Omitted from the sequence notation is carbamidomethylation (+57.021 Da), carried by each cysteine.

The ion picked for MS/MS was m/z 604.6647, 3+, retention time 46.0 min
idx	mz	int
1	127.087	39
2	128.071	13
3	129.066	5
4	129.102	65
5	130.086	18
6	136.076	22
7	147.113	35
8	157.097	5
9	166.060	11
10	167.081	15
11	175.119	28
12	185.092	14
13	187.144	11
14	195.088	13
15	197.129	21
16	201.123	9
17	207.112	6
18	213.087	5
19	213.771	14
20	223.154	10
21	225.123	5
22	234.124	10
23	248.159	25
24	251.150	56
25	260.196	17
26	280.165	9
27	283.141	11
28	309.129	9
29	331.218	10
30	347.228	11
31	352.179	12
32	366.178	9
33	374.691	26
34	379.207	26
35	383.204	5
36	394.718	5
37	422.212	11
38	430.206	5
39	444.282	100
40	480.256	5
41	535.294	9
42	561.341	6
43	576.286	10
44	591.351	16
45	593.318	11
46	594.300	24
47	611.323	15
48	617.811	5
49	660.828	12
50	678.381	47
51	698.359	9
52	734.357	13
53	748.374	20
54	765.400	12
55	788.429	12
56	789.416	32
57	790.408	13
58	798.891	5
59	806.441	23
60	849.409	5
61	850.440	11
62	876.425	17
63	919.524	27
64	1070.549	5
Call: no confident match
Observed mass: 1810.972 Da

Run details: The sample originates from Dreissena polymorpha. The peptides come from proteins digested with trypsin. For these measurements the instrument was Q Exactive HF.